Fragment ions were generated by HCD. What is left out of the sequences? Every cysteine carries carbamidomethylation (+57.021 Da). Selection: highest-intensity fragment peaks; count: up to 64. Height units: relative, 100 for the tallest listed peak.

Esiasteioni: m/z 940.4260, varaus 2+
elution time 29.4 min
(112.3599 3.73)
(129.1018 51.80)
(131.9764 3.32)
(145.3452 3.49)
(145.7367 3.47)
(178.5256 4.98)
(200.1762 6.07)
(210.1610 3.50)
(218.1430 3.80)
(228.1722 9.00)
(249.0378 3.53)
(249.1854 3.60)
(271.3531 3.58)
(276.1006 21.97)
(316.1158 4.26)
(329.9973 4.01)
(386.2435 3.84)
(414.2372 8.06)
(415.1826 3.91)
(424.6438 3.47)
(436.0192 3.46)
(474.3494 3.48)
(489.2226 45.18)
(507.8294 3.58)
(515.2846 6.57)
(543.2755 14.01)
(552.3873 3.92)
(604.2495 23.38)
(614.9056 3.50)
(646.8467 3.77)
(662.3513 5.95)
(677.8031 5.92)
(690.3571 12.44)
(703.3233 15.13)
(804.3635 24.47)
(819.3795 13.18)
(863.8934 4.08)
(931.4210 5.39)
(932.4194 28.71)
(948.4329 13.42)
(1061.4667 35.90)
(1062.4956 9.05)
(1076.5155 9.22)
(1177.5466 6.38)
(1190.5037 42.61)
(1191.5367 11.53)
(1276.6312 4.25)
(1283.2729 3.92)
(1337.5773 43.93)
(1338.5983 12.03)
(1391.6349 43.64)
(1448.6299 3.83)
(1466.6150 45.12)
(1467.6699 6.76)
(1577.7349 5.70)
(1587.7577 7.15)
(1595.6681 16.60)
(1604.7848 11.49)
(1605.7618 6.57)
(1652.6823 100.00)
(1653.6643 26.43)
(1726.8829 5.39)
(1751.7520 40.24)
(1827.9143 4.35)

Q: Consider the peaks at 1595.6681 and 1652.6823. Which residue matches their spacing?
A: Measured gap 57.0142 versus residue mass 57.0215: a match to glycine (G).

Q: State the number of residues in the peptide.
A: Residue count: 16.

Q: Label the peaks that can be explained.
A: y2 = 276.1006 | y4 = 489.2226 | y5 = 604.2495 | y6 = 703.3233 | y7 = 804.3635 | y8 = 932.4194 | y9 = 1061.4667 | y10 = 1190.5037 | y11 = 1337.5773 | y12 = 1466.6150 | y13 = 1595.6681 | y14 = 1652.6823 | y15 = 1751.7520 | b2 = 228.1722 | b4 = 414.2372 | b5 = 543.2755 | b6 = 690.3571 | b7 = 819.3795 | b8 = 948.4329 | b10 = 1177.5466 | b12 = 1391.6349 | b13 = 1448.6299 | b14 = 1604.7848 | y3-NH3 = 415.1826 | b2-H2O = 210.1610 | b14-NH3 = 1587.7577 | a2 = 200.1762 | a5 = 515.2846 | a6 = 662.3513 | precursor-H2O++ = 931.4210 | internal GEE = 316.1158

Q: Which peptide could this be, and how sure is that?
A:
- KVGEEFEEQTVDGRPC - 0.99

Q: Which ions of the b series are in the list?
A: b2, b4, b5, b6, b7, b8, b10, b12, b13 and b14.

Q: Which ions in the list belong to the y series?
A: y2, y4, y5, y6, y7, y8, y9, y10, y11, y12, y13, y14 and y15.

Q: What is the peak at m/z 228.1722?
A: The ion at m/z 228.1722 is b2, corresponding to the first 2 residues (KV), charge 1+.

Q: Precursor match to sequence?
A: Theory gives m/z 940.4282; the error is then -2.3 ppm.